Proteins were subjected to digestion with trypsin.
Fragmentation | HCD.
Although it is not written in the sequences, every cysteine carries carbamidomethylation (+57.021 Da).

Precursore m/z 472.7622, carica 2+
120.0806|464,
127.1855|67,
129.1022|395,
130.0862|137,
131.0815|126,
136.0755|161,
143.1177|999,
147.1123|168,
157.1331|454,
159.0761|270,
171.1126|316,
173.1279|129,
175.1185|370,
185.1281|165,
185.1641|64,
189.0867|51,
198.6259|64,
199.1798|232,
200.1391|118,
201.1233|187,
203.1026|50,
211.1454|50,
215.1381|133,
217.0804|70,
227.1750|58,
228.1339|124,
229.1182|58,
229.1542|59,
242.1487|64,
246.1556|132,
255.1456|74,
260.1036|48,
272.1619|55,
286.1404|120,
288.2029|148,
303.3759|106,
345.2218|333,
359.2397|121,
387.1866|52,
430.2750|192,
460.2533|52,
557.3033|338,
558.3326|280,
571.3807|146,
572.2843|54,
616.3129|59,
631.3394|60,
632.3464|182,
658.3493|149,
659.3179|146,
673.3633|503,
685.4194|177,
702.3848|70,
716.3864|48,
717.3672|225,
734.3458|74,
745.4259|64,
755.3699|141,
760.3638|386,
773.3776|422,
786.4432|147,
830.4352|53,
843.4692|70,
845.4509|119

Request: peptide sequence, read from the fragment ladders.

Precursor at m/z 472.7622 and 2+, hence neutral mass 943.510 Da.

y-ion ladder, read starting at the C-terminus, from H2O plus a proton (19.018):
y1 175.1185: +156.1007 = R
y2 246.1556: +71.0371 = A
y3 359.2397: +113.0841 = L/I
y4 430.2750: +71.0353 = A
y5 558.3326: +128.0576 = Q
y6 673.3633: +115.0307 = D
y7 786.4432: +113.0799 = L/I
y8 843.4692: +57.0260 = G
The last y ion falls 101.05 short of MH+, which corresponds to T

The b series is read from the N-terminus and starts from a proton (1.007):
b2 159.0761: +158.0688 = perhaps A + S, or G + T (order unknown)
b3 272.1619: +113.0858 = L/I
b4 387.1866: +115.0247 = D

This spectrum was matched to TGLDQAIAR, which has a computed mass of 943.509 Da. The steps do not tell L from I, so the letters chosen there are not shown by the ladders.

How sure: 0.99
Peak annotations:
131.0815 a2
159.0761 b2
175.1185 y1
246.1556 y2
272.1619 b3
359.2397 y3
387.1866 b4
430.2750 y4
558.3326 y5
673.3633 y6
786.4432 y7
843.4692 y8
Looks chimeric with: GIDTPDGLR, 2+, precursor 472.25. Ions: b2 171.1126, b3 286.1404, y2 288.2029, y3 345.2218, y4 460.2533, y5 557.3033, y6 658.3493, y7 773.3776